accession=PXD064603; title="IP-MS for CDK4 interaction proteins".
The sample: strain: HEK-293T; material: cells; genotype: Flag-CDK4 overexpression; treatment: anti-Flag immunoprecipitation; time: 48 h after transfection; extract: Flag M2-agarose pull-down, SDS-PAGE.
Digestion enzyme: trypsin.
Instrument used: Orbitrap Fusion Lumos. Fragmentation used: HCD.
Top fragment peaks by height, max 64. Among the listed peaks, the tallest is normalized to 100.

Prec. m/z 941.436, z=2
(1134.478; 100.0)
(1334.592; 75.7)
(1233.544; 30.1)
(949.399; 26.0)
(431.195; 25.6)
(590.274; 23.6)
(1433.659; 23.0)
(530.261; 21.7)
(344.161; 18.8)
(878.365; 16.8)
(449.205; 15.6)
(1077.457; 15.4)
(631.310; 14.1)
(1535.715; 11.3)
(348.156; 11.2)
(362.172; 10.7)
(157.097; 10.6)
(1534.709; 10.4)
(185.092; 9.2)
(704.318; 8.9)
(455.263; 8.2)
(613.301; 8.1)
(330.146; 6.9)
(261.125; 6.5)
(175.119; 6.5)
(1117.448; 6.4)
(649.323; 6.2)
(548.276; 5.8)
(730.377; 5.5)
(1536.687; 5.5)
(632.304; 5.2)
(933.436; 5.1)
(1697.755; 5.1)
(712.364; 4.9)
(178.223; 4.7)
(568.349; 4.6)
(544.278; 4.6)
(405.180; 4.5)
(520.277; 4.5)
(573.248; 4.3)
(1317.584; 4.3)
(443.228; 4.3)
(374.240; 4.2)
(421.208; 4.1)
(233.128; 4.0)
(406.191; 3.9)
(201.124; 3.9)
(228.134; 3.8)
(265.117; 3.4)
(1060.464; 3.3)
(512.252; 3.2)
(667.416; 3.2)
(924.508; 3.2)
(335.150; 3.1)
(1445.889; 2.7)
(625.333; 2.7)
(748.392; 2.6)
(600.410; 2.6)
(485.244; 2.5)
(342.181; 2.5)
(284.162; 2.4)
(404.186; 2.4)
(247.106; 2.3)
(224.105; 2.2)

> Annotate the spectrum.
157.10 → a2
175.12 → y1
185.09 → b2
201.12 → internal-TV
233.13 → internal-PY-CO
247.11 → internal-YT-H2O
261.13 → internal-PY
265.12 → internal-YT
330.15 → b3-H2O
335.15 → y2
344.16 → internal-PYT-H2O
348.16 → b3
362.17 → internal-PYT
406.19 → y3
421.21 → a4
431.20 → b4-H2O
449.21 → b4
520.28 → a5
530.26 → b5-H2O
548.28 → b5
573.25 → y5-NH3
590.27 → y5
631.31 → b6-H2O
649.32 → b6
704.32 → y6
730.38 → b7-H2O
748.39 → b7
878.37 → y7
949.40 → y8
1077.46 → y9
1117.45 → y10-NH3
1134.48 → y10
1233.54 → y11
1317.58 → y12-NH3
1334.59 → y12
1433.66 → y13
1534.71 → y14
1535.72 → y14 M+1
1697.76 → y15

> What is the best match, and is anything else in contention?
SPYTVTVGQAC[+71.0371]NPSAC[+57.0215]R (prob. 90%)

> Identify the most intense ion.
mz=1134.478; ion=y10; description=the last 10 residues (GQACNPSACR), charge 1+

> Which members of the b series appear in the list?
b2, b3, b4, b5, b6 and b7.

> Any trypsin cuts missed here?
No.